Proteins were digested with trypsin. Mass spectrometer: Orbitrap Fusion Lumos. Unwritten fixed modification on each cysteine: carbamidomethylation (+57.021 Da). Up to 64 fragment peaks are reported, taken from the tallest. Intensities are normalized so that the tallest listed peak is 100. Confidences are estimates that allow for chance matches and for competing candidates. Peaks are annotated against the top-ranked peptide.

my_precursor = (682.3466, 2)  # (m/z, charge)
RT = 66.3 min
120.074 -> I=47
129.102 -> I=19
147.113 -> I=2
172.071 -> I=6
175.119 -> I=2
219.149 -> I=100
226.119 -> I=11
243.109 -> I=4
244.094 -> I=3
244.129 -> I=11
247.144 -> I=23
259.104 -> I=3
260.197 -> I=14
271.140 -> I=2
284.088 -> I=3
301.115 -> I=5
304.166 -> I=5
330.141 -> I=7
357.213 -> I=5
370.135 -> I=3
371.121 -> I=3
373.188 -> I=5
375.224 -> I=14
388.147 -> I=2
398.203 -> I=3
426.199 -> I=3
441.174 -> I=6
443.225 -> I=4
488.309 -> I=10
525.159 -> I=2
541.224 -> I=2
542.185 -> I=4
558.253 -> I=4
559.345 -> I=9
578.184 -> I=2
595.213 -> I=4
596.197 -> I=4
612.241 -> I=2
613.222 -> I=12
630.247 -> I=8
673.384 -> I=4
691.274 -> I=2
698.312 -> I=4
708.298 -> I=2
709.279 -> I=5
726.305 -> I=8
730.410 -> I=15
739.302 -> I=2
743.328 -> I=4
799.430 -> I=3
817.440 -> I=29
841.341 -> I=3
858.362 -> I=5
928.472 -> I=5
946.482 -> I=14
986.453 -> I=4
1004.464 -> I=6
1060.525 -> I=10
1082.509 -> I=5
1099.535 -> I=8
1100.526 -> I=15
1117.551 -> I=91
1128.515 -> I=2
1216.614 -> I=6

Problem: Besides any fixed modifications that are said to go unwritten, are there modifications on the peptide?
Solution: No, none.

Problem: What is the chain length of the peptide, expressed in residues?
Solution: 13 amino acid residues.

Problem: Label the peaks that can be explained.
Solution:
ion	m/z
y2 +KI	260.20
y3 +D	375.22
y4 +L	488.31
y5 +A	559.35
y6 +N	673.38
y7 +G	730.41
y8 +S	817.44
y9 +E	946.48
y10 +N	1060.53
y11 +G	1117.55
y12 +V	1216.61
b2 +FV	247.14
b3 +G	304.17
y3-18	357.21
y8-18	799.43
y9-18	928.47
y11-18	1099.54
y11-17	1100.53
a2	219.15
int. GN	172.07
int. GNA	243.11
int. NE	244.09
int. DK	244.13
int. SGN	259.10
int. VGN	271.14
int. GNE	301.12
int. SGNA	330.14
int. GNES	388.15

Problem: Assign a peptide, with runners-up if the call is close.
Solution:
#1 FVGNESGNALDKI 0.99

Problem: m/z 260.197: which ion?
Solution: m/z 260.197 is assigned as y2, that is, the last 2 residues (KI), charge 1+.